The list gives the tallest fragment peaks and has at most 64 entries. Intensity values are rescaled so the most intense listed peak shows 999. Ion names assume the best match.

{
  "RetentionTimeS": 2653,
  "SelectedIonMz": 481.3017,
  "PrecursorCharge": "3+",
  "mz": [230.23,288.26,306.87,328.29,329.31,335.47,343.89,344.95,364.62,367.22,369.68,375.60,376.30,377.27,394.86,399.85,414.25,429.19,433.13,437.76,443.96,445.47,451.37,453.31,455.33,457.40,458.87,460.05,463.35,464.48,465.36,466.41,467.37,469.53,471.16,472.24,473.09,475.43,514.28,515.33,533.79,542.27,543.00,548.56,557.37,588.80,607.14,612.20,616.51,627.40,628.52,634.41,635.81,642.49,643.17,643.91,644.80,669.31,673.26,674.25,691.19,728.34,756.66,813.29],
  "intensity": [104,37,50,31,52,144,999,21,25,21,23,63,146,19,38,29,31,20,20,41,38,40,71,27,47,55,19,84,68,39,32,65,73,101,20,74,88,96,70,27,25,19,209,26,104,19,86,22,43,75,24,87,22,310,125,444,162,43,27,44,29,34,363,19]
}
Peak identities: 376.30 is y1, 343.89 is y4^2, 557.37 is y8^2, 329.31 is b1, 457.40 is b2, 627.40 is b4, 756.66 is b5, 475.43 is prec-18^3, 377.27 is y1 isotope, 628.52 is b4 isotope
Candidates, best first:
1) (+229.16)-VQGLEGPRK(+229.16) 0.99
Mods: a TMT 6/10/11-plex tag on the N-terminus and a TMT 6/10/11-plex tag on K9 | Error: +1.0 ppm | Explained intensity: 36% | Protein: Nestin (NES, P48681) | Residues: 1134-1142 | Species: Homo sapiens | Observed mass: 1440.883 Da | Order taken from the database: G3-L4, G6-R8

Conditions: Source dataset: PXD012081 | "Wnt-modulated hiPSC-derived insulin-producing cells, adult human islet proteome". The specimen is from Homo sapiens. Sample details: run type: fraction series; material: hiPSC-derived pancreatic endocrine cells and adult pancreatic islets (mixed in TMT pool); extract: basic pH reversed-phase peptide fraction. The digest was prepared with trypsin. MS2 spectra: CID, acquired on Orbitrap Fusion. Expect fragment mass errors of up to 0.5 m/z.